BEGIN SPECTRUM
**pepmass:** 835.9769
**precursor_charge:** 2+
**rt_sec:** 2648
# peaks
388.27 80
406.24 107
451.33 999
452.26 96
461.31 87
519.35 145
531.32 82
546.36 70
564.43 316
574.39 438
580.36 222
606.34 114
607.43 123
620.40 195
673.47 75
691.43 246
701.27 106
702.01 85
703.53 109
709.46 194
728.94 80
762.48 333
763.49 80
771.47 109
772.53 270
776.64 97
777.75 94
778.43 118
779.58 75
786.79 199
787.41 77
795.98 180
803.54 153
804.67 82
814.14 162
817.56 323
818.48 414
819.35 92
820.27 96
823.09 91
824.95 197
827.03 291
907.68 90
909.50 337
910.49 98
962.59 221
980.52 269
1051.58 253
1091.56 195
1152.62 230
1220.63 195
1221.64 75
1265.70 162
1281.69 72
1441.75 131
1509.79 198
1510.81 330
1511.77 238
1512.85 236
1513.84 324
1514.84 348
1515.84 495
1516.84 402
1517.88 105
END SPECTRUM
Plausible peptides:
* [TMTpro]-TLTAAAEEEK[TMTpro] (0.99)
PTMs: a TMTpro tag on the N-terminus and a TMTpro tag on K10 | Chemical formula: C60[13C]14H125N13[15N]4O25 | Theoretical neutral mass: 1669.9384 Da | Error: +0.5 ppm | Protein: A-kinase anchor protein 12 (AKAP12, Q02952) | Species: Homo sapiens | Precursor neutral mass: 1669.939 Da | Stretches of unproven order: A6-E7
Assignments: 406.24 is b1+; 451.33 is y1+; 452.26 is y1+ iso1; 519.35 is b2+; 580.36 is y2+; 620.40 is b3+; 673.47 is b4-H2O+; 691.43 is b4+; 709.46 is y3+; 762.48 is b5+; 763.49 is b5+ iso1; 827.03 is precursor-H2O++; 909.50 is y5+; 910.49 is y5+ iso1; 962.59 is b7+; 980.52 is y6+; 1051.58 is y7+; 1091.56 is b8+; 1152.62 is y8+; 1220.63 is b9+; 1221.64 is b9+ iso1; 1265.70 is y9+

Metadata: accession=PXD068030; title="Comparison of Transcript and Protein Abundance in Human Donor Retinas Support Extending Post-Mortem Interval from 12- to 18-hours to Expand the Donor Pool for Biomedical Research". The analysed material came from Homo sapiens. The sample: material: retina (macular punch inferior to fovea); mixed in multiplex: post-mortem interval 12 h and 18 h, 7 donors; fraction: high pH fraction 21% acetonitrile. Proteolysis: trypsin. Run on Orbitrap Eclipse, fragmented with CID. Fragment tolerance: 0.5 m/z.